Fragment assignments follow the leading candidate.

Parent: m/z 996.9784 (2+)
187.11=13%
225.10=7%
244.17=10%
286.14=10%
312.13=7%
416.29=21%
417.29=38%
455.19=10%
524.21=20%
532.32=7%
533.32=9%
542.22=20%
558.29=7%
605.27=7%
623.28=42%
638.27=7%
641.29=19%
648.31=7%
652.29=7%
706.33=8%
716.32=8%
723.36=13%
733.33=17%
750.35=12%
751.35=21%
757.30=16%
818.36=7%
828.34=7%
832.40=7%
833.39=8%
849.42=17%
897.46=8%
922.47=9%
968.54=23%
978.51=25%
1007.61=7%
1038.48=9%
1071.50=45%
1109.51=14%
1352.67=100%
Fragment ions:
244.17	y2
558.29	y5
1071.50	y10
1352.67	y13
455.19	b4
542.22	b5
641.29	b6
922.47	b9
524.21	b5-18
623.28	b6-18
187.11	int(SV)
225.10	int(SH)
312.13	int(SHS)
Assignment: TESHSVPAIPASEEQDAPK
Assignment confidence: probable, 90%
Modified residues: none
Error: -0.7 ppm
Share of listed intensity explained: 48%
Cleavages seen: 6 of 18
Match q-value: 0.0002
Source protein: Ribosome assembly protein RRB1 (RRB1, Q04225)
Position in protein: 20-38
Neutral mass: 1991.942 Da
Residues the ladder does not order: T1-H4, P7-I9, P10-E14, Q15-A17, P18-K19

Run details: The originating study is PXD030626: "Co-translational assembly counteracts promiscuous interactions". Sample source (organism): Saccharomyces cerevisiae. The protease here was trypsin. The mass spectrometer used for acquisition was Orbitrap Fusion Lumos. Peaks come from MaxQuant's processed lists, in which most multiply charged fragments are given as 1+.